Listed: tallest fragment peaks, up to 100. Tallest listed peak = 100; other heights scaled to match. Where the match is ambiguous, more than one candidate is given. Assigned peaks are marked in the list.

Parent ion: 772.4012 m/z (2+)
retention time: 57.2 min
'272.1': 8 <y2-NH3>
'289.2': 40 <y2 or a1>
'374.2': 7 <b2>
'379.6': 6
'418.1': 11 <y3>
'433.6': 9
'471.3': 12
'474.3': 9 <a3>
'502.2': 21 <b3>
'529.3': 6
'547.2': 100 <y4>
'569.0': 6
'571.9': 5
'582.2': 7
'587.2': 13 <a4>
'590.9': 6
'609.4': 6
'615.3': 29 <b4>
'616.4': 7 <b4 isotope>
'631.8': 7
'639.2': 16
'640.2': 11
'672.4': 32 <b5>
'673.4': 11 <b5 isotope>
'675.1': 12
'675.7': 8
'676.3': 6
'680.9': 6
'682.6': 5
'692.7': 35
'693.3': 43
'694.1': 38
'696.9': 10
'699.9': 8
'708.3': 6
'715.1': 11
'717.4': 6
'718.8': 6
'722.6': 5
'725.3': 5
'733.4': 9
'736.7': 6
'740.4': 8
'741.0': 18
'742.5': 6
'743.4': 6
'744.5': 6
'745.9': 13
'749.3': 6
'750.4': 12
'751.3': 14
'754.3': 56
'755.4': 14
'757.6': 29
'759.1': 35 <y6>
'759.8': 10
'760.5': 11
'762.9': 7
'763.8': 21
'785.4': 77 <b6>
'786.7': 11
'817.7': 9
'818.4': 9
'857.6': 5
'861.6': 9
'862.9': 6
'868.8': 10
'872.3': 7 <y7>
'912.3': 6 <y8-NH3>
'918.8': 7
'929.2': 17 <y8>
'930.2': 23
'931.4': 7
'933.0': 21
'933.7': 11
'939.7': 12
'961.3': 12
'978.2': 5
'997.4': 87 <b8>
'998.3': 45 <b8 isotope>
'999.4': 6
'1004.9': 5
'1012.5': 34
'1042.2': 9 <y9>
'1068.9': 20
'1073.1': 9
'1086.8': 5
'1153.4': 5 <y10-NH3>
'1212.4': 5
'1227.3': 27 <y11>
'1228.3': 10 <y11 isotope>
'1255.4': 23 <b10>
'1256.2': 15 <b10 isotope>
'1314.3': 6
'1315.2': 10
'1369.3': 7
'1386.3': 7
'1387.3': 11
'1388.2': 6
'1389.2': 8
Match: (+229.16)-SGQLGLPDEENR, 99%
Modified residues: a TMT 6/10/11-plex tag on the N-terminus
Chemical formula: C61[13C]4H107N18[15N]O24
Theoretical neutral mass: 1542.7841 Da
Mass error: +2.4 ppm
Share of listed intensity explained: 43%
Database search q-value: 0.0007
Protein: Secretogranin-2 (Scg2, Q03517)
Protein positions: 287-298
Precursor neutral mass: 1542.788 Da

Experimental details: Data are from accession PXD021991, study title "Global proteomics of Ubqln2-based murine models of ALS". The study covers Homo sapiens and Mus musculus. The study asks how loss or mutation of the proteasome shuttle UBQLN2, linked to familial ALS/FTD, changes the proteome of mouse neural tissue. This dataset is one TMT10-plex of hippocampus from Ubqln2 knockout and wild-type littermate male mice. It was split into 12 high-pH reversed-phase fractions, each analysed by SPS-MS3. Sample conditions: material: hippocampus; tmt channels: Ubqln2 knockout and wild type littermates mixed; method: TMT10-plex SPS-MS3, Orbitrap Fusion; fraction: 8. Protease used: trypsin. Peptide fragmentation: CID. Fragment masses are of low resolution, good to about 0.5 m/z.